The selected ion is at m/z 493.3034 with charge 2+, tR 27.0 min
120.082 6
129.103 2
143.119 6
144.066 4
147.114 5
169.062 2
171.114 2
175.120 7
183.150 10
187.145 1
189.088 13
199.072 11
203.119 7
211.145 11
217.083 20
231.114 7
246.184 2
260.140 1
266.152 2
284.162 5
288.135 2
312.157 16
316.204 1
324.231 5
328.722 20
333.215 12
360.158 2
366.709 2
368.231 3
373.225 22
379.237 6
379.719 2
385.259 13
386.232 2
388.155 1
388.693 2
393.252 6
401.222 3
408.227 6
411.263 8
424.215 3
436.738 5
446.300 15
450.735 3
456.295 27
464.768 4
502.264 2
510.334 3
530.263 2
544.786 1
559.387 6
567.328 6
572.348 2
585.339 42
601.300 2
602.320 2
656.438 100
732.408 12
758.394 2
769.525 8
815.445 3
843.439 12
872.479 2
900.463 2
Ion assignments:
147.114 y1+ +K
246.184 y2+ +V
333.215 y3+ +S
446.300 y4+ +I
559.387 y5+ +I
656.438 y6+ +P
328.722 y6++
769.525 y7+ +I
217.083 b2+ +DT
129.103 y1-H2O+
199.072 b2-H2O+
312.157 b3-H2O+
189.088 a2+
183.150 int. IP-CO
211.145 int. IP
324.231 int. IPI
411.263 int. PIIS
510.334 int. PIISV
Sequence: DTIPIISVK (almost certain, 99%)
Modifications: none
Bond coverage: 7 of 8
Precursor neutral mass: 984.592 Da
Residues the ladder does not order: D1-T2

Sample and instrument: Sample conditions: material: cells; genotype: wild type; treatment: electron donor: ethanol; dose: 20 mM; medium: sulfate basal medium with cobalt and vitamin B12; time: mid-exponential phase. Enzyme: trypsin. Spectra were acquired by HCD fragmentation; the instrument was Orbitrap Exploris 480.